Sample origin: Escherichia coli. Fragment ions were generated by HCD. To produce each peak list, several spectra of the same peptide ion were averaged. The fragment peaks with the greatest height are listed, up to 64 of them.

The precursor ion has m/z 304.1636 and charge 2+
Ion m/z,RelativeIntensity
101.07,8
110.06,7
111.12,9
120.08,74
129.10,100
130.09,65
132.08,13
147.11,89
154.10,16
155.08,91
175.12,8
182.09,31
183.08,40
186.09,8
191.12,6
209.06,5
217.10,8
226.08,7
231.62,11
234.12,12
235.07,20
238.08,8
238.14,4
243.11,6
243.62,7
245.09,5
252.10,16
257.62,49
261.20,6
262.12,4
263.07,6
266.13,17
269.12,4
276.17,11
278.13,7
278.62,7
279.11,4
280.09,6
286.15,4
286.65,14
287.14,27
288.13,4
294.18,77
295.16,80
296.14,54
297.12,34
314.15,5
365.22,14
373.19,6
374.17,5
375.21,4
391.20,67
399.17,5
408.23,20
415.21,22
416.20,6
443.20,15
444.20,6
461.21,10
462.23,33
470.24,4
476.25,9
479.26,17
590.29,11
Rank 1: AGGGAFK
P(correct): 0.99
Chemical formula: C27H42N8O8; Calculated monoisotopic mass: 606.3126 Da; Matched intensity: 50%; Cleavages seen: 5 of 6; Protein match: Gnt-II system L-idonate transporter (idnT, P39344); Taxon: Escherichia coli
Fragment assignments: [(101.07, "a2"), (120.08, "imm(F)"), (129.10, "y1-H2O"), (130.09, "y1-NH3"), (147.11, "y1"), (186.09, "b3"), (231.62, "y5-NH3(2+)"), (243.11, "b4"), (276.17, "y2-H2O"), (286.15, "a5"), (294.18, "y2"), (295.16, "prec-H2O(2+)"), (296.14, "b5-H2O"), (314.15, "b5"), (365.22, "y3"), (443.20, "b6-H2O"), (461.21, "b6"), (462.23, "y5-NH3"), (479.26, "y5")]